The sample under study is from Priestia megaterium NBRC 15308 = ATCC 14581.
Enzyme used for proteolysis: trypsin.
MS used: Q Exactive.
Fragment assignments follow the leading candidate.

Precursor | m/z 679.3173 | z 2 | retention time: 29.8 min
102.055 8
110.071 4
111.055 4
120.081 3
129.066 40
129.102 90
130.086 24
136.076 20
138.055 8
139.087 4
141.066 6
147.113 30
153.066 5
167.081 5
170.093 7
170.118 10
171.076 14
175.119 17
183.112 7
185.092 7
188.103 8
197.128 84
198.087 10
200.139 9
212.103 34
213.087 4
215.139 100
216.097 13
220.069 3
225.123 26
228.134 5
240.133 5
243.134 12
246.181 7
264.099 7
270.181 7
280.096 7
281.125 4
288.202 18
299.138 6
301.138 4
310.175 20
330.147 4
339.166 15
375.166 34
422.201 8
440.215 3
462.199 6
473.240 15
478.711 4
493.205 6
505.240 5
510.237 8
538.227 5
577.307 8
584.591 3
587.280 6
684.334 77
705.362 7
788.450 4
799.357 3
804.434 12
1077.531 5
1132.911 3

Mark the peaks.
ion	m/z
y1 +K	147.113
y2 +Y	310.175
y3 +Y	473.240
y4 +N	587.280
y5 +P	684.334
y6 +D	799.357
b2 +EI	243.134
y1-18	129.102
y1-17	130.086
b2-18	225.123
b3-18	339.166
b4-18	440.215
a1	102.055
a2	215.139
PNY internal	375.166
PNYY internal	538.227
Y immonium	136.076

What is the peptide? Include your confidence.
EINTTDPNYYK
Probability correct: 99%

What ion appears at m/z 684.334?
Ion: y5. m/z: 684.334. Corresponds to the last 5 residues (PNYYK), charge 1+.